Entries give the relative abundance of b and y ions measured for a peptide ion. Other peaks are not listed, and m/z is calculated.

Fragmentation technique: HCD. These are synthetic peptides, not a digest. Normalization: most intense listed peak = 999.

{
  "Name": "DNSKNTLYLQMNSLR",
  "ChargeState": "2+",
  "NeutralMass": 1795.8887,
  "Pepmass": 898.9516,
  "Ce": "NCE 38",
  "data": [[175.119, 578, "y1"], [230.077, 282, "b2"], [375.235, 117, "y3"], [489.278, 149, "y4"], [559.247, 133, "b5"], [620.318, 224, "y5"], [748.377, 343, "y6"], [861.461, 560, "y7"], [1024.524, 999, "y8"], [1137.609, 422, "y9"], [1238.656, 564, "y10"], [1352.699, 675, "y11"]]
}

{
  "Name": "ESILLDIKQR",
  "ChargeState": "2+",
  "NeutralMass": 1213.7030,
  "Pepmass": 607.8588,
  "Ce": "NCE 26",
  "data": [[175.119, 94, "y1"], [217.082, 135, "b2"], [303.178, 125, "y2"], [330.166, 401, "b3"], [386.737, 87, "y6++"], [431.272, 179, "y3"], [443.279, 319, "y7++"], [499.821, 351, "y8++"], [543.338, 225, "y9++"], [544.357, 344, "y4"], [556.334, 63, "b5"], [659.383, 858, "y5"], [671.361, 125, "b6"], [772.468, 999, "y6"], [784.445, 32, "b7"], [885.552, 680, "y7"], [912.540, 20, "b8"], [998.636, 99, "y8"], [1040.599, 45, "b9"]]
}

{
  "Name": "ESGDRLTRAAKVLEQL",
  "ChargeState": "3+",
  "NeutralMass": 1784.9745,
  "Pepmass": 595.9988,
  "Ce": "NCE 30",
  "data": [[132.102, 277, "y1"], [217.082, 29, "b2"], [260.160, 173, "y2"], [389.130, 16, "b4"], [389.203, 28, "y3"], [458.236, 63, "b8++"], [529.273, 87, "b10++"], [593.320, 210, "b11++"], [642.855, 239, "b12++"], [699.397, 603, "b13++"], [763.918, 999, "b14++"], [827.947, 267, "b15++"]]
}

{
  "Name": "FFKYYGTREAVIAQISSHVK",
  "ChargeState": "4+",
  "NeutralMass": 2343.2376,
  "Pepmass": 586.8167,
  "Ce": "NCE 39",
  "data": [[147.113, 521, "y1"], [246.181, 216, "y2"], [279.156, 65, "y5++"], [295.144, 209, "b2"], [335.698, 27, "y6++"], [383.240, 209, "y3"], [423.239, 53, "b3"], [470.272, 261, "y4"], [557.304, 999, "y5"], [586.302, 407, "b4"], [596.793, 104, "b9++"], [632.311, 559, "b10++"], [670.388, 566, "y6"], [681.846, 629, "b11++"], [738.388, 164, "b12++"], [773.906, 53, "b13++"], [798.447, 193, "y7"], [869.484, 134, "y8"], [961.510, 74, "y17++"], [1025.558, 55, "y18++"], [1263.616, 72, "b10"], [1362.684, 131, "b11"], [1546.805, 37, "b13"]]
}

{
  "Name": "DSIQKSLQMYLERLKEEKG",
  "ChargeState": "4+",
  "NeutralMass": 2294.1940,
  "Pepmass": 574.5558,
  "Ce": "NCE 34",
  "data": [[203.066, 341, "b2"], [204.134, 235, "y2"], [316.150, 40, "b3"], [330.172, 25, "b6++"], [333.177, 160, "y3"], [367.880, 9, "y9+++"], [386.714, 12, "b7++"], [422.235, 82, "y10+++"], [430.253, 42, "y7++"], [444.209, 98, "b4"], [450.743, 20, "b8++"], [462.219, 65, "y4"], [465.915, 40, "y11+++"], [494.775, 89, "y8++"], [516.263, 5, "b9++"], [546.296, 16, "y13+++"], [551.317, 334, "y9++"], [569.303, 16, "b14+++"], [572.304, 41, "b5"], [575.306, 72, "y14+++"], [590.314, 25, "y5"], [612.001, 23, "b15+++"], [618.005, 228, "y15+++"], [632.848, 564, "y10++"], [655.015, 999, "b16+++"], [659.336, 141, "b6"], [660.691, 89, "y16+++"], [698.369, 742, "y11++"], [698.386, 742, "y17+++"], [703.398, 32, "y6"], [727.396, 34, "y18+++"], [762.398, 207, "y12++"], [772.420, 58, "b7"], [818.940, 55, "y13++"], [853.451, 17, "b14++"], [859.500, 20, "y7"], [862.456, 230, "y14++"], [900.479, 39, "b8"], [926.503, 129, "y15++"], [982.019, 13, "b16++"], [988.542, 21, "y8"], [990.533, 19, "y16++"], [1031.519, 9, "b9"], [1101.626, 25, "y9"], [1194.582, 8, "b10"], [1264.690, 15, "y10"]]
}

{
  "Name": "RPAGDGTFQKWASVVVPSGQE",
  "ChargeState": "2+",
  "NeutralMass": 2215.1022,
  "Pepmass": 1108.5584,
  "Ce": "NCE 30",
  "data": [[254.161, 13, "b2"], [276.119, 25, "y2"], [333.140, 38, "y3"], [420.173, 22, "y4"], [497.247, 111, "b5"], [517.225, 999, "y5"], [616.294, 166, "y6"], [622.812, 26, "b11++"], [658.331, 54, "b12++"], [701.847, 20, "b13++"], [707.870, 39, "y13++"], [751.381, 80, "b14++"], [800.915, 121, "b15++"], [802.384, 32, "b8"], [850.449, 115, "b16++"], [930.443, 75, "b9"], [1035.032, 20, "b20++"], [1058.538, 73, "b10"], [1244.617, 45, "b11"], [1315.654, 46, "b12"], [1402.686, 16, "b13"], [1501.755, 34, "b14"], [1600.823, 71, "b15"], [1699.891, 218, "b16"]]
}

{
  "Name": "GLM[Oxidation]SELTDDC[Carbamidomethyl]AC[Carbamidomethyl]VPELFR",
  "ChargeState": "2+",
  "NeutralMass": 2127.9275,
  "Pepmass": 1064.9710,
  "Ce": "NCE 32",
  "data": [[171.113, 50, "b2"], [175.119, 116, "y1"], [318.148, 106, "b3"], [322.187, 78, "y2"], [405.180, 33, "b4"], [435.271, 119, "y3"], [534.223, 63, "b5"], [564.314, 31, "y4"], [647.307, 66, "b6"], [661.367, 999, "y5"], [748.355, 29, "b7"], [760.435, 132, "y6"], [920.466, 140, "y7"], [991.503, 117, "y8"], [1151.534, 202, "y9"], [1266.561, 178, "y10"], [1381.588, 270, "y11"], [1482.635, 435, "y12"], [1595.719, 232, "y13"], [1724.762, 32, "y14"], [1811.794, 82, "y15"]]
}